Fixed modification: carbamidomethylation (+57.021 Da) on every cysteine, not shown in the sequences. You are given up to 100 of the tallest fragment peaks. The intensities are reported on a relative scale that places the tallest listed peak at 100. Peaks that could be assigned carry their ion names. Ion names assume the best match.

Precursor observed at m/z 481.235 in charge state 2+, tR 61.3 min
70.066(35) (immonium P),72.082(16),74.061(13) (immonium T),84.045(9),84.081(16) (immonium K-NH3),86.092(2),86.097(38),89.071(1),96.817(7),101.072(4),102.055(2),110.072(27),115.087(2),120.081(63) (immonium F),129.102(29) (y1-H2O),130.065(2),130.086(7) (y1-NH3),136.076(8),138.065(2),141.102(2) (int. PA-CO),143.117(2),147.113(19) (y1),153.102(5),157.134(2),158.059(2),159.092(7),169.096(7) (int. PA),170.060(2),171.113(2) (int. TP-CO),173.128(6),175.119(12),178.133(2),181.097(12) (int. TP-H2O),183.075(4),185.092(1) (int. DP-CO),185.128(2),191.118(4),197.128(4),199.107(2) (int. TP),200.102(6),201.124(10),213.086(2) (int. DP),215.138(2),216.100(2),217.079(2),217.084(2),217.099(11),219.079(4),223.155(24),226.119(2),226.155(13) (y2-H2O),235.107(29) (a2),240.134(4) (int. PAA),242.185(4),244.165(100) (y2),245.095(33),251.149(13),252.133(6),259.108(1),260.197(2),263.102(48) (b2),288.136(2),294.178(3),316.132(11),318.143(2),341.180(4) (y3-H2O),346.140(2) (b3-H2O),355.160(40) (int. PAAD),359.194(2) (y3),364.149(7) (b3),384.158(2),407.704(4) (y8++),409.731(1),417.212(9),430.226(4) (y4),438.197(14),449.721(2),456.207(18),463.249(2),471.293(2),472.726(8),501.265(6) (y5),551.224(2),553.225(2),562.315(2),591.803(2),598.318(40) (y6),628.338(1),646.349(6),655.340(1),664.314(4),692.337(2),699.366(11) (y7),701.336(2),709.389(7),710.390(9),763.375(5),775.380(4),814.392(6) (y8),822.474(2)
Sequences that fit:
1. FDTPAADPK (confidence 0.99)
Mods: none; Molecular formula: C43H64N10O15; Calculated monoisotopic mass: 960.4553 Da; Cleavages seen: 8 of 8; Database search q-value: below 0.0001; Measured neutral mass: 960.455 Da; Order not shown by the fragments: none

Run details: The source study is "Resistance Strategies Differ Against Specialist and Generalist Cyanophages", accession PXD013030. Sample conditions: organism: Synechococcus; treatment: cyanophage infection. Proteins were proteolysed with trypsin. Instrument and fragmentation method: Q Exactive, HCD.